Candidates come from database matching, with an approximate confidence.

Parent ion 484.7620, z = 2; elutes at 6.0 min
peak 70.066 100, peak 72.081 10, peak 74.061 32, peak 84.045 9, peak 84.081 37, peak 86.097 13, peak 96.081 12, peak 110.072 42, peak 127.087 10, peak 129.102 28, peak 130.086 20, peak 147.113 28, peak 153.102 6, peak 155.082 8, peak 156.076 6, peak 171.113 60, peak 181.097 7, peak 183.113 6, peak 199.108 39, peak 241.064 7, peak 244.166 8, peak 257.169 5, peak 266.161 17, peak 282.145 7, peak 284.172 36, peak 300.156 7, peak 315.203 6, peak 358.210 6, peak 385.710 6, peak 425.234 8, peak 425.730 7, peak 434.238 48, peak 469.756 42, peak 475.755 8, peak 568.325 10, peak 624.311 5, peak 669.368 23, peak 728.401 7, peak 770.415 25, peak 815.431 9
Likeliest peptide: TPTTNAVHK 0.99
Modifications: none; Chemical formula: C41H69N13O14; Calculated mass: 967.5087 Da; Precursor error: +0.8 ppm; Cleavages seen: 6 of 8; Protein: Mitochondrial amidoxime-reducing component 1 (MTARC1, Q5VT66); Taxon: Homo sapiens
Labelled peaks: 70.066 imm. P, 72.081 imm. V, 74.061 a1+, 84.081 imm. K-NH3, 110.072 imm. H, 129.102 y1-H2O+, 130.086 y1-NH3+, 147.113 y1+, 171.113 a2+, 181.097 b2-H2O+, 199.108 b2+, 266.161 y2-H2O+, 282.145 b3-H2O+, 284.172 y2+, 300.156 b3+, 385.710 y7++, 425.234 y8-H2O++, 434.238 y8++, 475.755 p-H2O++, 568.325 y5+, 669.368 y6+, 770.415 y7+

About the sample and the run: The specimen is from Homo sapiens. The sample: material: omental adipose tissue; method: label-free, Q Exactive. The peptides result from digestion with trypsin. Peptides were fragmented with HCD.